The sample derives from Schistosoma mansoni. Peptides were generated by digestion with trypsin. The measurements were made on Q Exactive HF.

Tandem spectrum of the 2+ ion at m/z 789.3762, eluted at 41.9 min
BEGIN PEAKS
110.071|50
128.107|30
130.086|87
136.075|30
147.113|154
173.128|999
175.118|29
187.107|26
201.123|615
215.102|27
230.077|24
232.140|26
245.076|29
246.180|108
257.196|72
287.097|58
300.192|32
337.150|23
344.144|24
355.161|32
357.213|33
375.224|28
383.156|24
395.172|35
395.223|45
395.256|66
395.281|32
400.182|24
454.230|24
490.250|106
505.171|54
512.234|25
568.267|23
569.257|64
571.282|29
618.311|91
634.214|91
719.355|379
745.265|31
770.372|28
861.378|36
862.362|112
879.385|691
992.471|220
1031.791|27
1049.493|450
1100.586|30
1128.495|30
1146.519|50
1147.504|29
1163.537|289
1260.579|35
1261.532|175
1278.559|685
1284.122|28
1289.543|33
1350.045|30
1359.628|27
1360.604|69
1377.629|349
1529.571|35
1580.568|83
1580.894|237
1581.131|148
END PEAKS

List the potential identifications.
SIVDNGLC[+57.0215]TQDEVK, 0.99

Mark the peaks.
130.086	y1-NH3
147.113	y1
173.128	a2
187.107	internal-VD-CO
201.123	b2
215.102	internal-VD
230.077	internal-DN
245.076	internal-DE
246.180	y2
287.097	internal-DNG
300.192	b3
344.144	internal-DEV
357.213	y3-H2O
375.224	y3
400.182	internal-DNGL
490.250	y4
505.171	internal-C[+57.0215]TQD
512.234	b5-NH3
568.267	b6-H2O
569.257	b6-NH3
618.311	y5
719.355	y6
861.378	y7-H2O
862.362	y7-NH3
879.385	y7
992.471	y8
1049.493	y9
1146.519	y10-NH3
1163.537	y10
1261.532	y11-NH3
1278.559	y11
1359.628	y12-H2O
1360.604	y12-NH3
1377.629	y12